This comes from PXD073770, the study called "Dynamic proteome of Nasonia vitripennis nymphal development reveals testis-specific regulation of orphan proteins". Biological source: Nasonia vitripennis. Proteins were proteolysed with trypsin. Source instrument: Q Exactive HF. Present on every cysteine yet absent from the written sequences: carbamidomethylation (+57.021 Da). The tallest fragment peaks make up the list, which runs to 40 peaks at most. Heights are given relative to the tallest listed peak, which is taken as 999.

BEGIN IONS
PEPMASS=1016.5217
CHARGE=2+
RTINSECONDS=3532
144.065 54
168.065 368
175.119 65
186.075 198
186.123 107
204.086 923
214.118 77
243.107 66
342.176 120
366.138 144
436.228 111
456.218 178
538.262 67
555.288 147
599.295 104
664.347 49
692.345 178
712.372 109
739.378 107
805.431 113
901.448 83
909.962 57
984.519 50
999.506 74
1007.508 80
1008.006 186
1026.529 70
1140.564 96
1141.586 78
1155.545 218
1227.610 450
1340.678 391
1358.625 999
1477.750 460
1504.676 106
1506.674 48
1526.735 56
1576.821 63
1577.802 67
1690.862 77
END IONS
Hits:
- NVQNVHLSNSNILYFNR (very high)
Modifications: none
Chemical formula: C89H138N28O27
Calculated monoisotopic mass: 2031.0286 Da
Precursor mass error: +0.1 ppm
Explained intensity: 52%
Ion assignments: 175.119 = y_1, 186.123 = a_2, 214.118 = b_2, 243.107 = int. QN, 342.176 = b_3, 436.228 = y_3, 456.218 = b_4, 538.262 = b_5-NH3, 555.288 = b_5, 599.295 = y_4, 664.347 = a_6, 692.345 = b_6, 712.372 = y_5, 739.378 = y_12²⁺, 805.431 = b_7, 901.448 = y_15-NH3²⁺, 909.962 = y_15²⁺, 1007.508 = parent-H2O²⁺, 1008.006 = parent-NH3²⁺, 1026.529 = y_8, 1140.564 = y_9, 1227.610 = y_10, 1340.678 = y_11, 1477.750 = y_12, 1576.821 = y_13, 1690.862 = y_14